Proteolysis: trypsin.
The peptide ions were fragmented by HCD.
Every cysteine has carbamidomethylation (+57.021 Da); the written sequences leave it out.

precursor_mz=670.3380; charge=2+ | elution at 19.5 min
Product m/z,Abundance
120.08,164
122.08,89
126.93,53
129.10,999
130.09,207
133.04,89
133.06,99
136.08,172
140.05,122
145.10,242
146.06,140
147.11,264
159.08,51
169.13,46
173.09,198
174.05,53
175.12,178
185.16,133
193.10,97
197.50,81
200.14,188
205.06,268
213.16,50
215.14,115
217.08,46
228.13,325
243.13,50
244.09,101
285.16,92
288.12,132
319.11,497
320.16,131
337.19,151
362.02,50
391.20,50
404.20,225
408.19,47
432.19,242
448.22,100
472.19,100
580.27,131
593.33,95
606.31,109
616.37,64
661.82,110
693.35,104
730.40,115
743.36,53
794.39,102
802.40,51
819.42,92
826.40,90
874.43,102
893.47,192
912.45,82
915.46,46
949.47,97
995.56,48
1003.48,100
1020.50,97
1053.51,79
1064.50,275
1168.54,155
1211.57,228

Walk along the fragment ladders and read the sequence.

The uncharged mass of the precursor at m/z 670.3380 (2+) is 1338.661 Da.

y ions in order from the C-terminus, measured from water plus a proton (19.018):
y1 147.11: +128.09 = K
y2 337.19: +190.08 = W(+3.99)
y4 580.27: +243.08 = tentatively D + Q, or E + N, order unknown
y5 693.35: +113.08 = L/I
y7 949.47: +256.12 = maybe Q + Q
y8 1064.50: +115.03 = D
y9 1211.57: +147.07 = F
How far from the last y ion to MH+? 128.10 = K

Beginning at a proton (1.007), read the b ions from the N-terminus:
b? 391.20: +390.19 = residues left unassigned
b? 874.43: +483.23 = residues left unassigned
b? 1003.48: +129.05 = E
The whole peptide (MH+ - H2O) lies 318.18 above the last b ion, matching residues left unassigned

Joining the ladders at b 874.43 and y 580.27: 114.02 = N

What the steps support is KFD{256.12}LNEW[+3.9949]K; they leave the rest open. Read L as L or I.

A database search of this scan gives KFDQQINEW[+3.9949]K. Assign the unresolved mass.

256.12 = QQ (calculated 256.117)
Peptide mass: 1338.657 Da (calculated).

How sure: 0.90
Explained peaks: y1 (147.11), y2 (337.19), y4 (580.27), y5 (693.35), y7 (949.47), y8 (1064.50), y9 (1211.57), b3 (391.20), b7 (874.43), b8 (1003.48), y1-H2O (129.10), y1-NH3 (130.09), y2-NH3 (320.16), y3-H2O (448.22), b6-NH3 (743.36), parent-NH3++ (661.82), Imm-F (120.08)